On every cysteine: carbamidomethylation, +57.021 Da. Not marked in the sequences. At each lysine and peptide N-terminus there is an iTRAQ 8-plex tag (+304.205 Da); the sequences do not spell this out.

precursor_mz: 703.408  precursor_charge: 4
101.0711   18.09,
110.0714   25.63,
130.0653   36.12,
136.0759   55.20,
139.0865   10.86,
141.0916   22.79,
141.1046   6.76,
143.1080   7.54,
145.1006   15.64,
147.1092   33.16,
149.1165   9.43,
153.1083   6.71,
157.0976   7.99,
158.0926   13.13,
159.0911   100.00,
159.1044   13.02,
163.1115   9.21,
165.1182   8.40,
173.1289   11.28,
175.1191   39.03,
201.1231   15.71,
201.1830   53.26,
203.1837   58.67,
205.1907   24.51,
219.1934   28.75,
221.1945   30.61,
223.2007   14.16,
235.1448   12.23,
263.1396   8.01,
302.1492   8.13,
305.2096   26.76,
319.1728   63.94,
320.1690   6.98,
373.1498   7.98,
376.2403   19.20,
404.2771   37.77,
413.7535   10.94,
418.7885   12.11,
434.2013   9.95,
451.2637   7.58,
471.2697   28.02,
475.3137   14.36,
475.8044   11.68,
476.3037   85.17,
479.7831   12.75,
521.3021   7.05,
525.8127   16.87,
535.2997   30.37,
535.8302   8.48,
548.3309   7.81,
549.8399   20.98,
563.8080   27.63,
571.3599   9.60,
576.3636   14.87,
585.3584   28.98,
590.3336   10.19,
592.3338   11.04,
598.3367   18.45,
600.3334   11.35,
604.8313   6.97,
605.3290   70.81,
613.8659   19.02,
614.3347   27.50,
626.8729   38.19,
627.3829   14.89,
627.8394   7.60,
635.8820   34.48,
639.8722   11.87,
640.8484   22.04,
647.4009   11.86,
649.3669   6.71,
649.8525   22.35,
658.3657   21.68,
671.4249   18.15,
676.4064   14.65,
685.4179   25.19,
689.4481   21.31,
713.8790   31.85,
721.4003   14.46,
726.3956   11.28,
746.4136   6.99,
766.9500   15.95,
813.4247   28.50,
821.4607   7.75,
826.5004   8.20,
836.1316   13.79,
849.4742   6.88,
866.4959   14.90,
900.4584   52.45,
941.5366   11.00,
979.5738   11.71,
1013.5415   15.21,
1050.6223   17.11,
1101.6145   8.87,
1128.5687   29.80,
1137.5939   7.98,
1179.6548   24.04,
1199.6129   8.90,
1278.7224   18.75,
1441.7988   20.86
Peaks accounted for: {"Y immonium": 136.0759, "y1-NH3": 158.0926, "y1": 175.1191, "y3-NH3": 302.1492, "whole tag": 305.2096, "y3": 319.1728, "b1": 404.2771, "b2++": 418.7885, "y4": 434.2013, "b3++": 476.3037, "y7++": 525.8127, "b4++": 549.8399, "b5-H2O++": 576.3636, "b5++": 585.3584, "y8++": 590.3336, "b6-H2O++": 626.8729, "b6-NH3++": 627.3829, "b6++": 635.8820, "y9++": 639.8722, "b7-H2O++": 676.4064, "b7++": 685.4179, "y10++": 721.4003, "b8++": 766.9500, "y12++": 821.4607, "y5-NH3": 849.4742, "y5": 866.4959, "y6": 979.5738, "y7": 1050.6223, "y8": 1179.6548, "y9": 1278.7224, "y10": 1441.7988}
Ranked matches:
  VKDFATVYVEAIKDSGR (0.99)
Modified residues: only the fixed ones | Theoretical neutral mass: 2809.6106 Da | Matched intensity: 36% | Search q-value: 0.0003 | Precursor neutral mass: 2809.603 Da | Order not shown by the fragments: S15-G16

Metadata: Sample organism: Capra hircus. Sample details: strain: Anhui white goat; material: ovary; itraq mix: prepubertal and pubertal ovaries. Proteins were cut into peptides with trypsin. For these measurements the instrument was Q Exactive HF.